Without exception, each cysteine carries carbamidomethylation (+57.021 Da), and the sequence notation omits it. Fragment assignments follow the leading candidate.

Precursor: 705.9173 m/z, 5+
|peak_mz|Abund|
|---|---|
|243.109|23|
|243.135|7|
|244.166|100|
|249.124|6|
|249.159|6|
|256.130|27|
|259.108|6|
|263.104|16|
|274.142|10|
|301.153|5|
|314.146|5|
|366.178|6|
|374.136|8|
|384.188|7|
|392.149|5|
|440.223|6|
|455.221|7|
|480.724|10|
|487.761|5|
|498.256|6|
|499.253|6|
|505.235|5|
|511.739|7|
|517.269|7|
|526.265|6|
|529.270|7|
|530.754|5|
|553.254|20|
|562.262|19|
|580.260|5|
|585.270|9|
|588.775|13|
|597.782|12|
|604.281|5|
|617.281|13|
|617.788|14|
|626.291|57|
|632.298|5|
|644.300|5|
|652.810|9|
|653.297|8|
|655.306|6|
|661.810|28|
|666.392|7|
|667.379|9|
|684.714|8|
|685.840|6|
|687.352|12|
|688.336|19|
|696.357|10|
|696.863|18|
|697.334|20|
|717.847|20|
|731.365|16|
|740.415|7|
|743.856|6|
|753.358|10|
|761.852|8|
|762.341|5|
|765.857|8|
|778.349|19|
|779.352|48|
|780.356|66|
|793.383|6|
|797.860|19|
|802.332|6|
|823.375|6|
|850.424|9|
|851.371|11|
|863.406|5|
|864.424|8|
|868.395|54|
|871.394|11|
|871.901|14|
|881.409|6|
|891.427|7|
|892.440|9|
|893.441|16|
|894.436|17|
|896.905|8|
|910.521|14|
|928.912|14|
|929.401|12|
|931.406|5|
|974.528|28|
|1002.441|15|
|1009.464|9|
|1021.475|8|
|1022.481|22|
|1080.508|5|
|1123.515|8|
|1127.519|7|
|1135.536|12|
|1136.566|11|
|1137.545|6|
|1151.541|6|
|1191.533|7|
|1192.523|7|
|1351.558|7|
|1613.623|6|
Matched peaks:
| m/z | ion |
|---|---|
| 244.166 | y2 +PK |
| 740.415 | y6 |
| 974.528 | y8 +PH |
| 487.761 | y8(2+) |
| 717.847 | y12(2+) |
| 797.860 | y13(2+) +C |
| 871.394 | y14(2+) +F |
| 928.912 | y15(2+) +D |
| 1002.441 | y16(2+) +F |
| 243.109 | b2 +NQ |
| 314.146 | b3 +A |
| 585.270 | b5 +DR |
| 753.358 | b7 +PA |
| 868.395 | b8 +D |
| 1022.481 | b10 +PG |
| 511.739 | b10(2+) |
| 1123.515 | b11 +T |
| 562.262 | b11(2+) |
| 597.782 | b12(2+) +A |
| 626.291 | b13(2+) +G |
| 661.810 | b14(2+) +A |
| 697.334 | b15(2+) +A |
| 761.852 | b16(2+) +E |
| 929.401 | b26(3+) |
| 765.857 | y13-64(2+) |
| 896.905 | y15-64(2+) |
| 851.371 | b8-17 |
| 553.254 | b11-18(2+) |
| 588.775 | b12-18(2+) |
| 617.281 | b13-18(2+) |
| 652.810 | b14-18(2+) |
| 653.297 | b14-17(2+) |
| 256.130 | int. PGT |
| 263.104 | int. FD |
| 301.153 | int. TAGA |
| 374.136 | int. EFD-18 |
| 384.188 | int. PGTAG |
| 392.149 | int. EFD |
| 632.298 | int. PHHM(+15.99)L |
| 731.365 | int. PHHM(+15.99)LV |
| 617.788 | b13-18(2+)+i |
| 871.901 | y14(2+)+i |
Ranking:
1) NQADRPADPGTAGAAEFDFCGCGWPHHM(+15.99)LVPK	0.99
Mods: oxidation on M28; Intensity explained: 56%; Observed mass: 3524.550 Da

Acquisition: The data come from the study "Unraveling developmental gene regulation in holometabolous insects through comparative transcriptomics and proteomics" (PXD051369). The sample derives from Bombyx mori. Conditions of this sample: material: whole animal; time: pupa, day 3 post-pupation; stage: pupa. Digestion enzyme: trypsin. The spectra come from Orbitrap Exploris 480, and fragmentation was by HCD.